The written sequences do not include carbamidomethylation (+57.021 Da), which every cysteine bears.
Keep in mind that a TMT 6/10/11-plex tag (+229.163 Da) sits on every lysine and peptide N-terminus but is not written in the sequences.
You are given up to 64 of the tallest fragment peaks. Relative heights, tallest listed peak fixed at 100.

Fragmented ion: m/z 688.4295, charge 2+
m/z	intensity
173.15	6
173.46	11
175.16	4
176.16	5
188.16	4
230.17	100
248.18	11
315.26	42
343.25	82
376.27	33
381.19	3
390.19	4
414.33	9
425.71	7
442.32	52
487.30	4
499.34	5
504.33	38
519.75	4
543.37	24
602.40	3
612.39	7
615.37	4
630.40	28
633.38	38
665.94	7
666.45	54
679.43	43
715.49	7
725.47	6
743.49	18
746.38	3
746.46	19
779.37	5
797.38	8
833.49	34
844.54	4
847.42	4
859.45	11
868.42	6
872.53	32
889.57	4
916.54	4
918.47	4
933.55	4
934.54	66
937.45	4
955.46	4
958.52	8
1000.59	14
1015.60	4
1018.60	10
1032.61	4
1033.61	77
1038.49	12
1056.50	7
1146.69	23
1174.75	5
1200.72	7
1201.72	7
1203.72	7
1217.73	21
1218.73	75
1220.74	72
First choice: IVTSIEQK
Assignment confidence: 99%
Mods: only the fixed ones
Cleavages seen: 7 of 7
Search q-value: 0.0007
Protein: Putative 14-3-3 protein (CTHT_0054410, G0SBQ5)
Protein positions: 40-47
Stretches of unproven order: none
Peak assignments:
* 230.17 = cleaved tag
* 343.25 = b1
* 1033.61 = y7
* 934.54 = y6
* 442.32 = b2
* 679.43 = prec-H2O++
* 315.26 = a1
* 504.33 = y2
* 633.38 = y3
* 833.49 = y5
* 376.27 = y1
* 872.53 = b6
* 630.40 = b4
* 543.37 = b3
* 746.46 = y4
* 743.49 = b5
* 1000.59 = b7
* 414.33 = a2
* 612.39 = b4-H2O
* 715.49 = a5
* 725.47 = b5-H2O
* 615.37 = y3-H2O
* 1015.60 = y7-H2O
* 487.30 = y2-NH3
* 844.54 = a6
* 916.54 = y6-H2O
* 602.40 = a4

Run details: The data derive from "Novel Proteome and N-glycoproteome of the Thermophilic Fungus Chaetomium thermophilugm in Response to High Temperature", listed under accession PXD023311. This one is from Thermochaetoides thermophila. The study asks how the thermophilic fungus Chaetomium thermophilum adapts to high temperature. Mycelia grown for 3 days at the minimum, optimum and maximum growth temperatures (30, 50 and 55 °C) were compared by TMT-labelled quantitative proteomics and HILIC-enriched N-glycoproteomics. Proteolysis was carried out with trypsin. Spectra from Q Exactive Plus, fragmentation method HCD.